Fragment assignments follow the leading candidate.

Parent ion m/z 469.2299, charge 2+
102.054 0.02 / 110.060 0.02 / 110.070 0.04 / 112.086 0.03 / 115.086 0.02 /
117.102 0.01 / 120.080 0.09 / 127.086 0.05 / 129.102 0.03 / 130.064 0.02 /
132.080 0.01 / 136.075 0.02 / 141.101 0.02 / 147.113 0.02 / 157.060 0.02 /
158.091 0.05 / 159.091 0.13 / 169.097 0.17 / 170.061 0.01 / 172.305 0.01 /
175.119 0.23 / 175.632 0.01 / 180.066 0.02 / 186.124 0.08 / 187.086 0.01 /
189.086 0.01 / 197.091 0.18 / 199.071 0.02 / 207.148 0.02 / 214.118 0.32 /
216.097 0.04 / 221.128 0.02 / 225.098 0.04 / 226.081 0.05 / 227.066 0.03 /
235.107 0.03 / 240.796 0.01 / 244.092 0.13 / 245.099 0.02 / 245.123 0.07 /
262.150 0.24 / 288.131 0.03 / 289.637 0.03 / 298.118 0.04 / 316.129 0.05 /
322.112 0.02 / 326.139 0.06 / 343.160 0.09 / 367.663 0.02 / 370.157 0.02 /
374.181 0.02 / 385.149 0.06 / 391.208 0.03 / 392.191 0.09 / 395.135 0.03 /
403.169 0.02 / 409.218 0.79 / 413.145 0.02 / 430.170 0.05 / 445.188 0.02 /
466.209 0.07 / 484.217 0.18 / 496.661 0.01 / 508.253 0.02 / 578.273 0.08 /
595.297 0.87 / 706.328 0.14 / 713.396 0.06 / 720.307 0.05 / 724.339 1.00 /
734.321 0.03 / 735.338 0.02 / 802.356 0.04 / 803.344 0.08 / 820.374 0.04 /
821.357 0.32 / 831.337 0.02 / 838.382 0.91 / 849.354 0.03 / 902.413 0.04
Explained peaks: 175.119: y1; 262.150: y2; 409.218: y3; 595.297: y4; 724.339: y5; 838.382: y6; 214.118: b2; 343.160: b3; 158.091: y1-17; 245.123: y2-17; 391.208: y3-18; 392.191: y3-17; 578.273: y4-17; 289.637: y4-17(2+); 706.328: y5-18; 820.374: y6-18; 821.357: y6-17; 197.091: b2-17; 186.124: a2; 216.097: internal NE-28; 226.081: internal NE-18; 235.107: internal FS; 244.092: internal NE; 288.131: internal EW-28; 298.118: internal EW-18; 316.129: internal EW; 430.170: internal NEW; 102.054: Imm-E; 112.086: Imm-R-17; 120.080: Imm-F; 159.091: Imm-W
ID: VNEWFSR, 99%
Mods: none
Chemical formula: C43H60N12O12
Theoretical neutral mass: 936.4454 Da
Share of listed intensity explained: 79%
Neutral mass: 936.445 Da
Order not shown by the fragments: none

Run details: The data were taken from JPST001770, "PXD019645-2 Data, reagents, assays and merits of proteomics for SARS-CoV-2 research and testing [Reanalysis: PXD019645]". enzyme=trypsin. Measurements were performed with Orbitrap Fusion Lumos as the instrument.